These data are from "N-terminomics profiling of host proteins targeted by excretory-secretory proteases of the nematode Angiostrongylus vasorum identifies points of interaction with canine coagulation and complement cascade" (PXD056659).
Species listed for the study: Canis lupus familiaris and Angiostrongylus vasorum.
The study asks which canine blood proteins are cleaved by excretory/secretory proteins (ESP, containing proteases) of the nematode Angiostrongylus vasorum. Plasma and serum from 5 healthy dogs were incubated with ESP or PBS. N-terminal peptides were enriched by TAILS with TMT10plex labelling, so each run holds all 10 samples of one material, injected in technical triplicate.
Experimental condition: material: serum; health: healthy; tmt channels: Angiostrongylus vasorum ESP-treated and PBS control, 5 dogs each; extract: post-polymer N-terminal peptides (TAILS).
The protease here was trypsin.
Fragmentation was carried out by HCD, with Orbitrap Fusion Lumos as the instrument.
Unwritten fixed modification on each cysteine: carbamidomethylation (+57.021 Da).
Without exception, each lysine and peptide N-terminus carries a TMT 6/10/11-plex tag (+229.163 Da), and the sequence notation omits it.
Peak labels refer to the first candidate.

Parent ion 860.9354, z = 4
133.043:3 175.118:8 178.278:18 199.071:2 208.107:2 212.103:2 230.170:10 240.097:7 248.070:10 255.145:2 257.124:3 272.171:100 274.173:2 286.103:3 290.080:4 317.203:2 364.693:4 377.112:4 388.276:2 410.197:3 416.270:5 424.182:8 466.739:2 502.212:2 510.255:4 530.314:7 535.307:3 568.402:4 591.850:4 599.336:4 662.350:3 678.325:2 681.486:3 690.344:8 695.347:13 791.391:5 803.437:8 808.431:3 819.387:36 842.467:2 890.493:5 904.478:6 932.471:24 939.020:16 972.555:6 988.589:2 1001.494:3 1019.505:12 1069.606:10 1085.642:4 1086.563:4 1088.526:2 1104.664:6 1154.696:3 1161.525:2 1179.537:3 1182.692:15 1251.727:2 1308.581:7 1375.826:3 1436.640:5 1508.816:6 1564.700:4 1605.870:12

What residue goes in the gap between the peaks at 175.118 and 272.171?
A gap of 97.053 fits proline (P), residue mass 97.053.

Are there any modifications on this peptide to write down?
Modifications to report: none.

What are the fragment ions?
- 133.043: imm C(cam)
- 175.118: y1
- 212.103: int(PN)
- 230.170: intact tag
- 248.070: int(SC)
- 255.145: y2-NH3
- 257.124: int(QQ)
- 272.171: y2
- 290.080: int(CE)
- 317.203: b1
- 377.112: int(SCE)
- 388.276: a2
- 416.270: b2
- 424.182: int(PPND)
- 502.212: int(PPCF)
- 530.314: b3
- 568.402: int(PLK)
- 662.350: a4
- 678.325: y6-NH3
- 681.486: int(PLKI)
- 690.344: b4
- 695.347: y6
- 791.391: a5
- 808.431: y7
- 819.387: b5
- 890.493: y13^2
- 904.478: a6
- 932.471: b6
- 939.020: y14^2
- 972.555: int(PCFPLK)
- 1001.494: b7-H2O
- 1019.505: b7
- 1161.525: b8-H2O
- 1179.537: b8
- 1308.581: b9
- 1375.826: y10
- 1436.640: b10
- 1564.700: b11

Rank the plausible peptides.
SVNCEISCEQQPPCFPLKIPPNDPR (0.99)

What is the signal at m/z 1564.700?
m/z 1564.700 is identified as b11, representing the first 11 residues (SVNCEISCEQQ), charge 1+.